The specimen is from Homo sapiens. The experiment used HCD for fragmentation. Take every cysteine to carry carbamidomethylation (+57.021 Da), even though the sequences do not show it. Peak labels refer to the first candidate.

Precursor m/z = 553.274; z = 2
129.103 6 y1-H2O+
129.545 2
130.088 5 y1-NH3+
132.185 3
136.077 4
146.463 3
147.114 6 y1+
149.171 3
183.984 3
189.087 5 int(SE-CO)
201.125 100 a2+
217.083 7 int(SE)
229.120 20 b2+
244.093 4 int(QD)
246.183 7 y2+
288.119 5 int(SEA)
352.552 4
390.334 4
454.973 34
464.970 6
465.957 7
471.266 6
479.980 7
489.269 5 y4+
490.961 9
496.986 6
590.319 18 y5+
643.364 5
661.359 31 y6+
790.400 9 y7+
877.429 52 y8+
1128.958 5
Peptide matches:
1. DLSEATQDVK: 0.99
Formula: C45H76N12O20 | Theoretical neutral mass: 1104.5299 Da | Intensity explained: 71% | Cleavages seen: 7 of 9 | From protein: Pleckstrin homology domain-containing family S member 1 (PLEKHS1, Q5SXH7) | Protein's organism: Homo sapiens | Neutral mass: 1104.533 Da | Order taken from the database: D1-L2, Q7-D8